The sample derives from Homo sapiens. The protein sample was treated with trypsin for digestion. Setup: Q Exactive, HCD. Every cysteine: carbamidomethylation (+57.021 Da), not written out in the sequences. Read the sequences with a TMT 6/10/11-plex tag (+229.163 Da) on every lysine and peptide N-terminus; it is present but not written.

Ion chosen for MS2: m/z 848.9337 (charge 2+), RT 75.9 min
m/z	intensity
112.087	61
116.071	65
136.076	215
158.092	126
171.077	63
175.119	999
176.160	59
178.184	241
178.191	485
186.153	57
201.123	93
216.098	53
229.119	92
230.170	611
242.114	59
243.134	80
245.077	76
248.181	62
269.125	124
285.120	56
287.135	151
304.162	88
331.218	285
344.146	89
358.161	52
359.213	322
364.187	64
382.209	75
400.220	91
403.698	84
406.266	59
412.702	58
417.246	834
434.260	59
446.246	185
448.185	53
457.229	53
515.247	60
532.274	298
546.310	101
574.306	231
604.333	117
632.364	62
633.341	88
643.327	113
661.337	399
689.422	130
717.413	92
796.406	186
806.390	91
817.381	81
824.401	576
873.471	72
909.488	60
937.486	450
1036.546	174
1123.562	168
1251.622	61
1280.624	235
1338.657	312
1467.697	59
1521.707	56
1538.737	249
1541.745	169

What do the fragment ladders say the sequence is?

Converting the precursor at m/z 848.9337 (2+) to neutral mass gives 1695.853 Da.

The y series goes from the C-terminus, and its starting value is water plus a proton (19.018):
y1 175.119: +156.101 = R
y2 304.162: +129.043 = E
y3 417.246: +113.084 = L/I
y4 532.274: +115.028 = D
y(n) 873.471: +341.197 = an unread stretch
y(n) 1123.562: +250.091 = possibly S + Y (order not shown)
y(n) 1251.622: +128.060 = Q
y(n) 1338.657: +87.035 = S
The gap from the last y ion to the whole peptide (MH+) is 358.20, which corresponds to E with the terminal +229.16

The b series is read from the N-terminus and starts from a proton (1.007):
b1 359.213: +358.206 = E with the terminal +229.16
b2 446.246: +87.033 = S
b3 574.306: +128.060 = Q
b4 661.337: +87.031 = S
b5 824.401: +163.064 = Y
b6 937.486: +113.085 = L/I
b7 1036.546: +99.060 = V
b9 1280.624: +244.078 = possibly D + E, or M(+15.99) + P (order not shown)
From the final b ion to the whole peptide (MH+ minus water): 398.23 = an unread stretch

b 1036.546 plus y 532.274 differs from the neutral mass plus two protons by 129.05 = E

The peptide ESQSYLVEDLER is the match, with a theoretical mass of 1695.852 Da. Caveat: nothing in these steps tells L from I.

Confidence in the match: confident, 99%
Assigned peaks:
ion	m/z
y1+	175.119
y3+	417.246
tag ion	230.170
b5+	824.401
b6+	937.486
b4+	661.337
b1+	359.213
y11+	1338.657
y4+	532.274
a1+	331.218
b9+	1280.624
b3+	574.306
imm Y	136.076
a5+	796.406
b2+	446.246
b7+	1036.546
y9+	1123.562
y2-NH3+	287.135
y1-NH3+	158.092
b4-H2O+	643.327
a3+	546.310
internal VE-CO	201.123
internal VE	229.119
b5-H2O+	806.390
y3-NH3+	400.220
internal VED	344.146
y2+	304.162
a4+	633.341
internal LE	243.134
internal ED	245.077
y7+	873.471
internal SYL	364.187
y10+	1251.622
imm R-NH3	112.087
a6+	909.488
y4-NH3+	515.247
internal SQ	216.098
internal LVED	457.229
internal EDL	358.161